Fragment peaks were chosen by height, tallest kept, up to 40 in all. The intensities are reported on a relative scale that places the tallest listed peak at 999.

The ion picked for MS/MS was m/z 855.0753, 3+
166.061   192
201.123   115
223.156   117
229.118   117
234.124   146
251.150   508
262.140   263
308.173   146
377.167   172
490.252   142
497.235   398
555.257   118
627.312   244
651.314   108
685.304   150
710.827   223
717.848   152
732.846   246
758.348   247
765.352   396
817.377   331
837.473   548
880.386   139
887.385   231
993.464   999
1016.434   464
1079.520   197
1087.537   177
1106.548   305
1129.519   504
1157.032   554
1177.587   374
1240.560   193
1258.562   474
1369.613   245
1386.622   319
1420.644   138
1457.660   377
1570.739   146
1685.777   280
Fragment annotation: 262.140 -> y2+ +DK, 377.167 -> y3+ +D, 490.252 -> y4+ +L, 627.312 -> y5+ +H, 758.348 -> y6+ +M, 887.385 -> y7+ +E, 1016.434 -> y8+ +E, 1129.519 -> y9+ +L, 1258.562 -> y10+ +E, 1386.622 -> y11+ +Q, 1457.660 -> y12+ +A, 1570.739 -> y13+ +L, 1685.777 -> y14+ +D, 1157.032 -> y20++, 817.377 -> y21+++ +H, 251.150 -> b2+ +IH, 308.173 -> b3+ +G, 651.314 -> b6+ +VDE, 765.352 -> b7+ +N, 993.464 -> b9+ +ID, 497.235 -> b9++, 1106.548 -> b10+ +L, 1177.587 -> b11+ +A, 717.848 -> b13++ +QE, 1240.560 -> y10-H2O+, 685.304 -> y11-NH3++, 223.156 -> a2+, 201.123 -> internal ID-CO, 229.118 -> internal ID
Likeliest peptide: IHGVDENIDLAQELEEMHLDDK (prob. 0.99)
Calculated mass: 2562.1908 Da | Bonds covered: 18 of 21 | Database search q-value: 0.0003 | Measured neutral mass: 2562.204 Da | Residues the ladder does not order: V4-E6, D21-K22

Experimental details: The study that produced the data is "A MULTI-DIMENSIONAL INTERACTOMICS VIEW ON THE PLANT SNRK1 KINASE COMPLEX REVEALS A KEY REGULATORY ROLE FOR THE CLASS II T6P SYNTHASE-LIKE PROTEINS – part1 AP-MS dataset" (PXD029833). Biological source: Arabidopsis thaliana. Enzyme: trypsin.